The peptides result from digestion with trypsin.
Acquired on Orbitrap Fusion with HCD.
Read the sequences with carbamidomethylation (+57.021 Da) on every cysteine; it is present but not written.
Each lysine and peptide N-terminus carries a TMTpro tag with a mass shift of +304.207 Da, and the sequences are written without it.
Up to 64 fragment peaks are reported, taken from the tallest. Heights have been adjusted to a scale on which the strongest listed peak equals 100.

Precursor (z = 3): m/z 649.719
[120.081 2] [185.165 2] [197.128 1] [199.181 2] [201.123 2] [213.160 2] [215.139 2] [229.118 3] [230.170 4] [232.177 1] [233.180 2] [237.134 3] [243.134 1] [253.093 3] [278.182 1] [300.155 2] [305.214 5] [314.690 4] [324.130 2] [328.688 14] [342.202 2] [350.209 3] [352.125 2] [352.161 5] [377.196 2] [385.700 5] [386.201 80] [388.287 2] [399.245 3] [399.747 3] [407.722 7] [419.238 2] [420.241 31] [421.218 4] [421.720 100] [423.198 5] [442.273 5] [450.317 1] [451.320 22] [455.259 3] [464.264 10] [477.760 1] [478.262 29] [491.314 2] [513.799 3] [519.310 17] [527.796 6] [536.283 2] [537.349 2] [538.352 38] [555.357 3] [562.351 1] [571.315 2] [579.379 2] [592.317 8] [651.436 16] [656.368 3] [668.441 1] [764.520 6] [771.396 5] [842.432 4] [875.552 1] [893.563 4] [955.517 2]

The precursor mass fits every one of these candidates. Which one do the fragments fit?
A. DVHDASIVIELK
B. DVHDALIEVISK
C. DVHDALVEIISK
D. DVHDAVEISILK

The answer is C, DVHDALVEIISK.

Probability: 99%
Peak labels: [(185.165, "internal LV-CO"), (201.123, "internal IS"), (213.160, "internal LV"), (215.139, "internal EI-CO"), (229.118, "internal VE"), (237.134, "internal VH"), (243.134, "internal EI"), (253.093, "internal HD"), (300.155, "internal DAL"), (305.214, "whole tag"), (324.130, "internal HDA"), (328.688, "b3²⁺"), (342.202, "internal LVE"), (352.161, "internal VHD"), (377.196, "b4-H2O²⁺"), (386.201, "b4²⁺"), (420.241, "b1"), (421.720, "b5²⁺"), (423.198, "internal VHDA"), (451.320, "y1"), (478.262, "b6²⁺"), (491.314, "a2"), (519.310, "b2"), (527.796, "b7²⁺"), (538.352, "y2"), (592.317, "b8²⁺"), (651.436, "y3"), (656.368, "b3"), (764.520, "y4"), (771.396, "b4"), (842.432, "b5"), (875.552, "y5-H2O"), (893.563, "y5"), (955.517, "b6")]